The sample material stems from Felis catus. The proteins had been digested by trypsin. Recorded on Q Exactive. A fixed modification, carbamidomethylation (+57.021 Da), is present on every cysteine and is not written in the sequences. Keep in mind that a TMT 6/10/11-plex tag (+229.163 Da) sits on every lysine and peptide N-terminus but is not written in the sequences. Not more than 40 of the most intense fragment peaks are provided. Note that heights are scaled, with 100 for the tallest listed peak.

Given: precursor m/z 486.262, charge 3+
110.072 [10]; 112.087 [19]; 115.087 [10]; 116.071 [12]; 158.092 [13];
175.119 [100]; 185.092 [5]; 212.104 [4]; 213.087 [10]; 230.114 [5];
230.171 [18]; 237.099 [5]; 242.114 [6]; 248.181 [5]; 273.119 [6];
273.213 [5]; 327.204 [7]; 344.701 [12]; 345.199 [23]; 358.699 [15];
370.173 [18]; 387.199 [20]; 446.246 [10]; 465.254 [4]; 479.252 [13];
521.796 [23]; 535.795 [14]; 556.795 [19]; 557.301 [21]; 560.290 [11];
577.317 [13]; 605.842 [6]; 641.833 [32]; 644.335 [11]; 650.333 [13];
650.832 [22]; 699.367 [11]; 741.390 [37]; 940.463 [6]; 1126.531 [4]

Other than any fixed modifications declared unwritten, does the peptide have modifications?
No, there is none to report.

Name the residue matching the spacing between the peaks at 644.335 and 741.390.
Peak-to-peak difference 97.055; matches proline (P), residue mass 97.053.

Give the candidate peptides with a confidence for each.
DTNRPSGIPDR (prob. 99%)

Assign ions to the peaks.
  175.12 y1
  387.20 y3
  557.30 y5
  644.34 y6
  741.39 y7
  556.80 y10²⁺
  345.20 b1
  446.25 b2
  560.29 b3
  358.70 b4²⁺
  479.25 b7²⁺
  535.80 b8²⁺
  641.83 b10²⁺
  158.09 y1-NH3
  273.12 y2-NH3
  370.17 y3-NH3
  699.37 b4-NH3
  940.46 b7-NH3
  185.09 int(PS)
  213.09 int(PD)
  242.11 int(PSG)
  112.09 Imm-R-NH3
  230.17 intact tag

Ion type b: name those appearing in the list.
b1, b2, b3, b4, b7, b8 and b10.